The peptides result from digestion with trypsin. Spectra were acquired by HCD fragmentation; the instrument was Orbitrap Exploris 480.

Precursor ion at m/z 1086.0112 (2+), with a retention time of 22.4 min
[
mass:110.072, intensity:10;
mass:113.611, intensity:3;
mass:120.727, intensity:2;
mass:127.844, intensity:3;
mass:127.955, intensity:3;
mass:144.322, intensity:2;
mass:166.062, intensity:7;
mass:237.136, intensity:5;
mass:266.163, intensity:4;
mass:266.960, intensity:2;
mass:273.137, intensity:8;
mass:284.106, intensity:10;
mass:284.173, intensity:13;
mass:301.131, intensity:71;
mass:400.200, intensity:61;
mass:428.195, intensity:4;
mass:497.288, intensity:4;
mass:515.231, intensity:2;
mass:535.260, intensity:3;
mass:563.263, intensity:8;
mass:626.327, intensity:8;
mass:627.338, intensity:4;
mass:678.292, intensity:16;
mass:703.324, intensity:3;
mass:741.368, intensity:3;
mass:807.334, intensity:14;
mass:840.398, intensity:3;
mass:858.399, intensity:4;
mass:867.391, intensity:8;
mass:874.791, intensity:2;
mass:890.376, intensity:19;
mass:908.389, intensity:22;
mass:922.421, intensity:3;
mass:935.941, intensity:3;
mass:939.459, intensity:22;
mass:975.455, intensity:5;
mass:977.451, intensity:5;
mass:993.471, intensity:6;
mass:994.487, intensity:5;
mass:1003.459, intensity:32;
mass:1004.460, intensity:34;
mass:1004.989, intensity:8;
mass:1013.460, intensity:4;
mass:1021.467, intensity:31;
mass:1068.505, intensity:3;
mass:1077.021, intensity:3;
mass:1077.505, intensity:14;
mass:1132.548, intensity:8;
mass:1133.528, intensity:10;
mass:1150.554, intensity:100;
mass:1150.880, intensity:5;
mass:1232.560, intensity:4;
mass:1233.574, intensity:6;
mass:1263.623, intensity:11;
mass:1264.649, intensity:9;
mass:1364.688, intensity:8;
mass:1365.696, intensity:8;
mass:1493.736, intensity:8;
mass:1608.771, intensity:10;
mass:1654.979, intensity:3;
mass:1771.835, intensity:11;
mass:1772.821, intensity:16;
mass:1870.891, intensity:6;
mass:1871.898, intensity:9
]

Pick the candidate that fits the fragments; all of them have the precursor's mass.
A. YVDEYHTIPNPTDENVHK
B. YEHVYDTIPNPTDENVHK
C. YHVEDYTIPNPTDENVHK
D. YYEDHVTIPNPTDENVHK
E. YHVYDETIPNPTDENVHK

Best fit: E

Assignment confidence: almost certain
What each peak is: 284.173 [y2] | 497.288 [y4] | 626.327 [y5] | 741.368 [y6] | 939.459 [y8] | 1150.554 [y10] | 1263.623 [y11] | 1364.688 [y12] | 1493.736 [y13] | 1608.771 [y14] | 1771.835 [y15] | 1870.891 [y16] | 935.941 [y16^2] | 301.131 [b2] | 400.200 [b3] | 563.263 [b4] | 678.292 [b5] | 807.334 [b6] | 908.389 [b7] | 1021.467 [b8] | 1232.560 [b10] | 266.163 [y2-H2O] | 922.421 [y8-NH3] | 1132.548 [y10-H2O] | 1133.528 [y10-NH3] | 890.376 [b7-H2O] | 1003.459 [b8-H2O] | 273.137 [a2] | 993.471 [a8] | 1077.021 [precursor-H2O^2] | 1077.505 [precursor-NH3^2] | 237.136 [int(HV)] | 515.231 [int(HVYD)] | 110.072 [imm(H)] | 1004.460 [b8-H2O+i] | 1233.574 [b10+i] | 1365.696 [y12+i] | 1871.898 [y16+i]